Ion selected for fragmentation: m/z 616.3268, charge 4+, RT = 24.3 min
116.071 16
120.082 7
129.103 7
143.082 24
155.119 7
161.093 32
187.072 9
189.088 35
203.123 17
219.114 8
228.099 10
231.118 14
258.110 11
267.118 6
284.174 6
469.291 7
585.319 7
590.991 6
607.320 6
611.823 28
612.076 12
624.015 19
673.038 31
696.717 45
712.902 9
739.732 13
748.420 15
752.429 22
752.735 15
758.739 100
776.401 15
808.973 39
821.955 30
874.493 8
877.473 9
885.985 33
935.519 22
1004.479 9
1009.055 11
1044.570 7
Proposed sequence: STGEAFVQFASKEIAENALGKHK
How sure: 0.99
Modified residues: none
Chemical formula: C109H172N30O35
Calculated mass: 2461.2601 Da
Error: +7.3 ppm
Order not fixed by the main ion series: S1-T2, S11-L19, G20-K21, H22-K23
Peak annotations:
116.071 16 none
120.082 7 immonium F
129.103 7 y1-H2O
143.082 24 none
155.119 7 none
161.093 32 a2
187.072 9 internal GE
189.088 35 b2
203.123 17 none
219.114 8 internal AF
228.099 10 b3-H2O
231.118 14 none
258.110 11 internal GEA
267.118 6 none
284.174 6 y2
469.291 7 y4
585.319 7 none
590.991 6 y16³⁺
607.320 6 none
611.823 28 precursor-H2O⁴⁺
612.076 12 precursor-NH3⁴⁺
624.015 19 y17³⁺
673.038 31 y18³⁺
696.717 45 y19³⁺
712.902 9 y13²⁺
739.732 13 y20³⁺
748.420 15 y14²⁺
752.429 22 none
752.735 15 none
758.739 100 y21³⁺
776.401 15 none
808.973 39 none
821.955 30 y15²⁺
874.493 8 none
877.473 9 y16-NH3²⁺
885.985 33 y16²⁺
935.519 22 y17²⁺
1004.479 9 none
1009.055 11 y18²⁺
1044.570 7 y19²⁺

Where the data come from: The sample analysed here came from Homo sapiens. Sample details: clinical group: histologically normal; time: fetal; material: ovary; extract: basic reversed-phase peptide fractionation; method: basic reversed-phase fractionation, LTQ Orbitrap Velos; fraction: 14. Proteolytic enzyme: trypsin. MS/MS fragmentation: HCD.